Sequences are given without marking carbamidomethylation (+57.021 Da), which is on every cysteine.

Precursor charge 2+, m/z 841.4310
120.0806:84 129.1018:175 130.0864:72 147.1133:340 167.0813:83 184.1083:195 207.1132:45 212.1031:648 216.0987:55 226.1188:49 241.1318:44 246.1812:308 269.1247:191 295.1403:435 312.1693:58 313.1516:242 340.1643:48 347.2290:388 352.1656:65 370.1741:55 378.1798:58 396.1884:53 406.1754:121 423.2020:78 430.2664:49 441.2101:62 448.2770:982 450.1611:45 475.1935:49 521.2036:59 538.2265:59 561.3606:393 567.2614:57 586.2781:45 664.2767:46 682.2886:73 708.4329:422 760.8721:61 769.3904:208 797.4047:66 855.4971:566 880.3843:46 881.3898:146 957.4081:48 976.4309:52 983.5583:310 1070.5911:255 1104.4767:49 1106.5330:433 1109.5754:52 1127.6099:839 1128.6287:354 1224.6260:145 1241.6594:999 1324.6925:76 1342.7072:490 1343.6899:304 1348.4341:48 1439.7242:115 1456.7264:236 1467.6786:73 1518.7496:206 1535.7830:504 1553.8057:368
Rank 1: AGPNTNGSQFFITTVK
Est. probability: 0.99
PTMs: none; Calculated monoisotopic mass: 1680.8471 Da; Cleavages seen: 14 of 15; Measured neutral mass: 1680.847 Da; Cleavage: one end was not made by the enzyme
Fragment ions:
  120.0806 immonium F
  129.1018 y1-H2O
  130.0864 y1-NH3
  147.1133 y1
  184.1083 int. PN-CO
  212.1031 int. PN
  216.0987 int. NT
  226.1188 b3
  246.1812 y2
  269.1247 int. GPN
  295.1403 int. PNT-H2O
  312.1693 a4
  313.1516 int. PNT
  340.1643 b4
  347.2290 y3
  370.1741 int. GPNT
  423.2020 b5-H2O
  430.2664 y4-H2O
  441.2101 b5
  448.2770 y4
  538.2265 b6-NH3
  561.3606 y5
  682.2886 b8-NH3
  708.4329 y6
  797.4047 y15-NH3++
  855.4971 y7
  957.4081 b10-NH3
  983.5583 y8
  1070.5911 y9
  1104.4767 b11-NH3
  1127.6099 y10
  1224.6260 y11-NH3
  1241.6594 y11
  1324.6925 y12-H2O
  1342.7072 y12
  1439.7242 y13-NH3
  1535.7830 y14-H2O
  1553.8057 y14

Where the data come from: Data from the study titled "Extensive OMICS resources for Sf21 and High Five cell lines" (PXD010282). The study's record names Spodoptera frugiperda and Trichoplusia ni. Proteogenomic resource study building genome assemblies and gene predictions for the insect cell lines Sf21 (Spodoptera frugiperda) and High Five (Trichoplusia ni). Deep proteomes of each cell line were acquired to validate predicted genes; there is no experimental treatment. Conditions of this sample: strain: High Five; material: cells; extract: tryptic peptides, high pH reversed-phase prefractionated; method: MaxQuant Andromeda peak list, HCD FTMS. Enzyme: trypsin. These are deconvoluted peaks, so an ion of higher charge, the precursor included, can appear at its 1+ m/z.